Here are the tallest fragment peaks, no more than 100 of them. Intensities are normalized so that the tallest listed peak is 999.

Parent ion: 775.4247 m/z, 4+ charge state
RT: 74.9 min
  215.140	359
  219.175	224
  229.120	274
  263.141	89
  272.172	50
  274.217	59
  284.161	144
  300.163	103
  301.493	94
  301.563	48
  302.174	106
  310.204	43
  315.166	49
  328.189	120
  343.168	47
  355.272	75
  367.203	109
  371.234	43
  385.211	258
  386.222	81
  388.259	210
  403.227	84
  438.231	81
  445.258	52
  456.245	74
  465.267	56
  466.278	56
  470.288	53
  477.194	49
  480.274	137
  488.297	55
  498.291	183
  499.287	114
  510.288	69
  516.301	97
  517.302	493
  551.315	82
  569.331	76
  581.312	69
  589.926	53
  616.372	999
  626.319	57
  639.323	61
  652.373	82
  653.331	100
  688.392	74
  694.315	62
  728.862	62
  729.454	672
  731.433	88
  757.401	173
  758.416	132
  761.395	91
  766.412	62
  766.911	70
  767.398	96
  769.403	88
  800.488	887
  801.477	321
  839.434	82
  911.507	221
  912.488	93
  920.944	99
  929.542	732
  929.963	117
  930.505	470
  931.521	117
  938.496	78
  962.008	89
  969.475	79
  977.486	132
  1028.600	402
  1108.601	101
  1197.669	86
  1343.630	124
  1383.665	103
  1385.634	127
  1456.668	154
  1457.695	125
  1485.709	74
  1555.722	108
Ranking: no peptide assigned
Observed mass: 3097.670 Da

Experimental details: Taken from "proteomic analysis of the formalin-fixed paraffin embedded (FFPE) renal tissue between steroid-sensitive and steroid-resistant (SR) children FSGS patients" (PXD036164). Sampled organism(s): Homo sapiens. Proteins were subjected to digestion with trypsin. Recorded with HCD fragmentation (instrument: Q Exactive HF).